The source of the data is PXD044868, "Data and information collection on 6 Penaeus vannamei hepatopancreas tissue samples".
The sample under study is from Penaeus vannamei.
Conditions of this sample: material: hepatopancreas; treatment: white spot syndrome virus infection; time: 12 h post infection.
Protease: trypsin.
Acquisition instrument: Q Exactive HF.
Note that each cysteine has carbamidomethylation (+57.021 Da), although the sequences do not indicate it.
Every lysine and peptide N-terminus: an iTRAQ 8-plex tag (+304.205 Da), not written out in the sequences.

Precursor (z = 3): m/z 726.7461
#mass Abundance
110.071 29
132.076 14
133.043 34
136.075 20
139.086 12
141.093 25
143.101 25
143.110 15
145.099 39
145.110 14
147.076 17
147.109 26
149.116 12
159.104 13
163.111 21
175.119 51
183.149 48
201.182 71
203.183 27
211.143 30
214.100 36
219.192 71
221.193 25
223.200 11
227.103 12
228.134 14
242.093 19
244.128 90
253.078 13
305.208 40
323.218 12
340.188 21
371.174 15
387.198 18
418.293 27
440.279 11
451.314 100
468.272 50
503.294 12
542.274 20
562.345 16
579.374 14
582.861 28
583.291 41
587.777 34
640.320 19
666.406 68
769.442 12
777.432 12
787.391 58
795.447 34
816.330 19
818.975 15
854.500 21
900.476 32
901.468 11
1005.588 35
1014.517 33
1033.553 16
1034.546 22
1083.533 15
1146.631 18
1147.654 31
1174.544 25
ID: GEQLKPEFVAINPQ
ID confidence: about even, 60%
Close rivals: none in contention
Measured neutral mass: 2177.216 Da
Peak labels: 147.076 = y1, 227.103 = y2-NH3, 244.128 = y2, 582.861 = b5++, 769.442 = b8++, 818.975 = b9++, 854.500 = b10++, 1014.517 = y9